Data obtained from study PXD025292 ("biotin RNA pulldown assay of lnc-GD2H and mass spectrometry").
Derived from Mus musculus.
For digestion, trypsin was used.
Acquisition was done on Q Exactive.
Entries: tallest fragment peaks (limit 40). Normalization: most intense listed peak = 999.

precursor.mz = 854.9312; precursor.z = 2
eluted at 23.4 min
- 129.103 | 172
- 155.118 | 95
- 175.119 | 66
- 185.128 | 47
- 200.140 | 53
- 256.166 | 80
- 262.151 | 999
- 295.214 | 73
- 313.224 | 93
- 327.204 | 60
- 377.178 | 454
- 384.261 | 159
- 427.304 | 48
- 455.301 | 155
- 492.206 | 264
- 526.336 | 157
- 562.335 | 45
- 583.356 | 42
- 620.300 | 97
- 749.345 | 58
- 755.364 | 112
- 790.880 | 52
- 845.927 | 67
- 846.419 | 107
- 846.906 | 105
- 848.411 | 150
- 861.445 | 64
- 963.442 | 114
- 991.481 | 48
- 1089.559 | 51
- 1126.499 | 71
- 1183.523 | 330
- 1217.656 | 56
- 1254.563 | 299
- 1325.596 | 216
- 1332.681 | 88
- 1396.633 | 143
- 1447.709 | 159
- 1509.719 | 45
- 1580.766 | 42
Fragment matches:
mz,ion
175.12,y1
262.15,y2
377.18,y3
492.21,y4
620.30,y5
749.35,y6
848.41,y7
963.44,y8
1126.50,y9
1183.52,y10
1254.56,y11
1325.60,y12
1396.63,y13
1509.72,y14
755.36,y14++
1580.77,y15
790.88,y15++
200.14,b2
313.22,b3
384.26,b4
455.30,b5
526.34,b6
583.36,b7
861.45,b9
1089.56,b11
1217.66,b12
1332.68,b13
1447.71,b14
295.21,b3-H2O
427.30,a5
845.93,prec-H2O++
846.42,prec-NH3++
185.13,internal AL
256.17,internal ALA
327.20,internal ALAA
Proposed sequence: KALAAAGYDVEKN[+0.9840]N[+0.9840]SR
How sure: 99%
PTMs: deamidation on N13 and deamidation on N14
Formula: C72H117N21O27
Monoisotopic mass: 1707.8428 Da
Explained intensity: 92%
Bond coverage: 15 of 15